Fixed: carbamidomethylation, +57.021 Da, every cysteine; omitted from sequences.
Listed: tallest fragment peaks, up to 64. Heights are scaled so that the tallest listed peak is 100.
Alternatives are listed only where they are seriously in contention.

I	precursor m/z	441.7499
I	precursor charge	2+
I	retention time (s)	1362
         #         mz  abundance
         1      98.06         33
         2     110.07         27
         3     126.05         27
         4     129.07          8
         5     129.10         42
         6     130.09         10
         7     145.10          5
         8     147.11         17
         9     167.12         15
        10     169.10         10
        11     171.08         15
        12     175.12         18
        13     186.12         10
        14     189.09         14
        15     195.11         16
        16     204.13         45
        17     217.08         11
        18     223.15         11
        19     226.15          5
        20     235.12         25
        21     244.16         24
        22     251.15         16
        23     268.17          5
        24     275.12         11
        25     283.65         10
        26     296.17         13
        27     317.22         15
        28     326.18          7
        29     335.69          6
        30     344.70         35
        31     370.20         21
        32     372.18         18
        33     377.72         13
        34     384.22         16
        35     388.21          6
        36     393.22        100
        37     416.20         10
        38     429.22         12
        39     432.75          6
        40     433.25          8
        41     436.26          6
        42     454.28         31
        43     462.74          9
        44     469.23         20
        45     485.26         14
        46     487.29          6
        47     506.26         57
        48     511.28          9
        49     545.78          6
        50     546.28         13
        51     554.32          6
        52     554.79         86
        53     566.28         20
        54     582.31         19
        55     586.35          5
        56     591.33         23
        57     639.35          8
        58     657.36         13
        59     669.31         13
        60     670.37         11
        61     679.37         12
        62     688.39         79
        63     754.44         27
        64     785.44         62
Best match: PPPHHIGK
Estimated confidence: high
Modified residues: none
Chemical formula: C41H63N13O9
Precursor error: -2.2 ppm
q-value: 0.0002
Taxon: Homo sapiens
Precursor neutral mass: 881.485 Da
Specificity: one end was not made by the enzyme
Fragment annotation: 147.11 is y1 | 204.13 is y2 | 317.22 is y3 | 454.28 is y4 | 591.33 is y5 | 296.17 is y5^2 | 688.39 is y6 | 344.70 is y6^2 | 785.44 is y7 | 393.22 is y7^2 | 195.11 is b2 | 429.22 is b4 | 566.28 is b5 | 283.65 is b5^2 | 679.37 is b6 | 129.10 is y1-18 | 130.09 is y1-17 | 186.12 is y2-18 | 436.26 is y4-18 | 167.12 is a2 | 223.15 is internal HI-28 | 235.12 is internal PH | 251.15 is internal HI | 275.12 is internal HH | 372.18 is internal PHH | 388.21 is internal HHI | 469.23 is internal PPHH | 485.26 is internal PHHI | 582.31 is internal PPHHI | 110.07 is immonium H

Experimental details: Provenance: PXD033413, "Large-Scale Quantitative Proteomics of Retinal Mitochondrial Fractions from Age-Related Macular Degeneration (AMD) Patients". Source organism: Homo sapiens. Sample conditions: material: retinal pigment epithelium, organelle-enriched fraction; clinical group: no AMD (Minnesota Grading System stage 1). Proteins were subjected to digestion with trypsin. Run on Orbitrap Fusion Lumos.